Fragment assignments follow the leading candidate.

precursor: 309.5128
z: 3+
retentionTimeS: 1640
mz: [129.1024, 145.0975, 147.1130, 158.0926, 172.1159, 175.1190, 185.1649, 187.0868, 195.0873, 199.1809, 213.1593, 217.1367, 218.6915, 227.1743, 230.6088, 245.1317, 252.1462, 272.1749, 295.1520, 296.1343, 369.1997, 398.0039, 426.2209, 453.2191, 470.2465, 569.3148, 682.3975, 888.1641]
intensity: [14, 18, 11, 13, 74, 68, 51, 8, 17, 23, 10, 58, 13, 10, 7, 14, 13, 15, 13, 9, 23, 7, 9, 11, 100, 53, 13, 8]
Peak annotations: 158.09 -> y1-17, 175.12 -> y1, 185.16 -> int LV-28, 195.09 -> int GH, 199.18 -> int IL-28, 213.16 -> int LV, 217.14 -> a2, 227.17 -> int IL, 245.13 -> b2, 295.15 -> y2-17, 296.13 -> int TGH, 369.20 -> y3, 453.22 -> y4-17, 470.25 -> y4, 569.31 -> y5, 682.40 -> y6
Potential peptides:
  MILVTGHR - 99%
Chemical formula: C40H71N13O10S
Calculated monoisotopic mass: 925.5168 Da
Share of listed intensity explained: 71%
Bond coverage: 5 of 7
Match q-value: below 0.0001
Protein match: UDP-N-acetylglucosamine 2-epimerase (rffE, B4F1V9)
Position in protein: 207-214

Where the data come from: Species listed for the study: Candida albicans and Proteus mirabilis HI4320. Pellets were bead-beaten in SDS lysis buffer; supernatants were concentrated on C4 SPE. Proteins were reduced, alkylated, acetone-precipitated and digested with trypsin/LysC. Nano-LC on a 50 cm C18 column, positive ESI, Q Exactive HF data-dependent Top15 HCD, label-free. Recorded for this sample: strain: HI4320; medium: KBM cell culture medium; treatment: none (unconditioned medium); time: 5 h. Digestion was done with trypsin. Instrument for these spectra: Q Exactive HF.